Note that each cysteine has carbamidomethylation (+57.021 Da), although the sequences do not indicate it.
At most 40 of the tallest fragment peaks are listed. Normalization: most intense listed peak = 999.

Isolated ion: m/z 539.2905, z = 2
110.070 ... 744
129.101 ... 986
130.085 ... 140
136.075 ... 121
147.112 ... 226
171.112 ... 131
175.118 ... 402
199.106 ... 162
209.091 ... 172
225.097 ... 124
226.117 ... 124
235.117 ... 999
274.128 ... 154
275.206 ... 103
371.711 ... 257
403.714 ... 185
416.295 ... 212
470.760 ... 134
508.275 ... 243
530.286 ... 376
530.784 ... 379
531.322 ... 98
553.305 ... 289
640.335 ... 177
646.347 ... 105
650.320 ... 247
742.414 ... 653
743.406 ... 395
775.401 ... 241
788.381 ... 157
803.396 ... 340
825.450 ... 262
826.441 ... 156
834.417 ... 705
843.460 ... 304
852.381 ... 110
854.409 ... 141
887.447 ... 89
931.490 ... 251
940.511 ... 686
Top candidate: HPTPNDIKR
Conf.: high
PTMs: none | Calculated monoisotopic mass: 1076.5727 Da | Precursor error: -5.8 ppm | Cleavages seen: 6 of 8 | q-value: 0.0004 | Source protein: Peptidase family M1, membrane alanine aminopeptidase (Fjoh_1191, A5FKP8) | Location: 498-506 | Neutral mass: 1076.566 Da
Interpreted peaks:
- y1, 175.118
- y3, 416.295
- y4, 531.322
- y6, 742.414
- y6²⁺, 371.711
- y7, 843.460
- y8, 940.511
- y8²⁺, 470.760
- b2, 235.117
- y7-H2O, 825.450
- y7-NH3, 826.441
- p-H2O²⁺, 530.286
- int. PT-CO, 171.112
- int. PT, 199.106
- H immonium, 110.070
- p-H2O²⁺ iso1, 530.784

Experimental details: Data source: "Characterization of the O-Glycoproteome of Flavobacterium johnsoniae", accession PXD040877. In terms of species, the sample is from Flavobacterium johnsoniae UW101. Experimental condition: strain: UW101; material: soluble fraction; extract: SDS-PAGE gel bands, trypsin digest. Cleaved with trypsin. Acquisition was done on Orbitrap Fusion Lumos.